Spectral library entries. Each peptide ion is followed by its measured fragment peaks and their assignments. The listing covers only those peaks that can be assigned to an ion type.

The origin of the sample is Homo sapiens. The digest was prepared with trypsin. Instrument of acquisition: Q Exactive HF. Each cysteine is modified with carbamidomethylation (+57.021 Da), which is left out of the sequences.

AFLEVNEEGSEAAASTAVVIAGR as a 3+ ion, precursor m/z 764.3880
175.118 14 y1
191.118 28 a2
199.070 9 int(SE-H2O)
201.122 15 int(EV-CO)
215.138 7 int(LE-CO)
217.081 6 int(SE)
219.112 43 b2
229.118 8 int(EV)
232.140 19 y2
243.133 17 int(LE)
244.092 10 int(NE)
303.176 26 y3
332.197 28 b3
342.201 6 int(LEV)
416.262 46 y4
461.239 31 b4
515.330 66 y5
560.306 34 b5
614.397 100 y6
685.435 73 y7
786.485 50 y8
803.389 11 b7
873.514 89 y9
926.533 8 y10-H2O
932.431 9 b8
944.553 58 y10
989.447 7 b9
997.575 7 y11-H2O
1015.589 36 y11
1058.471 11 b10-H2O
1076.485 7 b10
1086.630 15 y12
1187.523 9 b11-H2O
1188.513 9 b11-NH3
1205.532 14 b11
1276.568 11 b12
1347.604 6 b13
Match probability: 99%

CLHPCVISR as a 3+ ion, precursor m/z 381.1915
86.097 43 L/I immonium
110.072 100 H immonium
133.043 25 a1
158.092 7 y1-NH3
175.119 28 y1
201.124 3 int(IS)
223.156 8 int(LH-CO)
230.095 20 int(PC-CO)
235.119 6 int(HP)
245.124 12 y2-NH3
246.127 19 a2
251.150 22 int(LH)
256.111 3 b2-H2O
258.091 17 int(PC)
262.151 70 y2
357.160 6 int(PCV)
357.224 4 y3-H2O
366.201 25 y6(2+)
375.235 92 y3
393.171 14 b3-H2O
411.181 42 b3
425.720 7 y7-H2O(2+)
434.724 3 y7(2+)
474.304 48 y4
508.232 10 b4
617.302 3 y5-NH3
634.335 57 y5
668.262 14 b5
731.387 58 y6
767.328 3 b6
Match probability: 99%

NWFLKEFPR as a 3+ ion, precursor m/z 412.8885
86.097 87 L/I immonium
87.056 14 a1
102.055 9 E immonium
120.081 100 F immonium
159.091 29 W immonium
175.118 43 y1
272.172 57 y2
273.135 30 a2
301.134 10 b2
330.180 13 y5-NH3(2+)
338.692 10 y5(2+)
395.232 11 y6(2+)
419.241 50 y3
468.768 32 y7(2+)
548.280 76 y4
676.379 66 y5
789.462 31 y6
Match probability: 99%

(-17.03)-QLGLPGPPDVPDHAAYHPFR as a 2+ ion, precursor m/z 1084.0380
155.082 3 int(PG)
175.119 11 y1
310.139 10 int(PPD)
367.233 14 a4
395.228 18 b4
409.207 12 int(PPDV)
419.241 31 y3
464.215 24 int(PGPPD)
549.306 4 b6
556.299 20 y4
563.281 16 int(PGPPDV)
621.290 4 int(PPDVPD)
655.326 4 y11(2+)
719.369 7 y5
790.397 11 y6
809.893 38 y14(2+)
810.392 43 y14(2+) 13C
838.398 12 y15(2+)
861.430 10 y7
878.419 9 y16-NH3(2+)
886.928 100 y16(2+)
998.498 32 y8
1210.574 72 y10
1309.642 26 y11
1424.661 4 y12
1521.733 18 y13
1611.776 7 b16
1618.784 14 y14
1675.825 13 y15
1772.874 15 y16
Match probability: 99%

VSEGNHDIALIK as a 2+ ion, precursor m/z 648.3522
102.055 11 E immonium
110.072 5 H immonium
129.102 63 y1-H2O
130.086 45 y1-NH3
147.113 100 y1
159.113 18 a2
169.097 13 b2-H2O
187.108 15 b2
217.082 8 int(SE)
242.186 4 y2-H2O
260.196 46 y2
298.140 5 b3-H2O
373.280 8 y3
444.316 11 y4
490.779 14 y9(2+)
546.294 9 y10-H2O(2+)
555.300 15 y10(2+)
557.399 13 y5
590.308 8 y11-NH3(2+)
596.279 4 a6
598.817 40 y11(2+)
624.274 7 b6
639.344 9 p-H2O(2+)
639.836 11 p-NH3(2+)
672.427 12 y6
739.302 21 b7
809.484 16 y7
852.385 16 b8
906.396 8 b9-NH3
923.416 53 b9
980.555 24 y9
1008.506 4 a10
1018.494 8 b10-H2O
1019.477 12 b10-NH3
1036.506 77 b10
1109.584 11 y10
1149.584 13 b11
1196.629 9 y11
Match probability: 99%

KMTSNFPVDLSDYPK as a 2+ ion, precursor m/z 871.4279
120.081 8 F immonium
129.102 84 y1-H2O
130.086 7 y1-NH3
136.075 29 Y immonium
147.113 17 y1
173.129 4 int(LS-CO)
201.123 21 int(LS)
226.154 20 y2-H2O
229.118 10 int(DL)
244.165 92 y2
260.142 13 b2
312.154 7 int(PVD)
361.189 6 b3
407.229 33 y3
430.210 4 b4-H2O
450.199 8 int(TSNF)
522.257 6 y4
545.235 12 b5-NH3
562.264 7 b5
609.286 17 y5
627.294 11 int(PVDLSD)
681.333 8 a6
692.307 14 b6-NH3
709.333 27 b6
722.373 27 y6
837.397 13 y7
862.421 11 p-H2O(2+)
862.920 15 p-NH3(2+)
936.459 8 y8
1020.479 16 b9
1033.519 100 y9
1180.587 21 y10
1294.625 15 y11
1335.628 23 b12
1381.652 15 y12
1481.659 7 b13-NH3
1482.704 32 y13
1498.680 25 b13
1613.736 12 y14
Match probability: 99%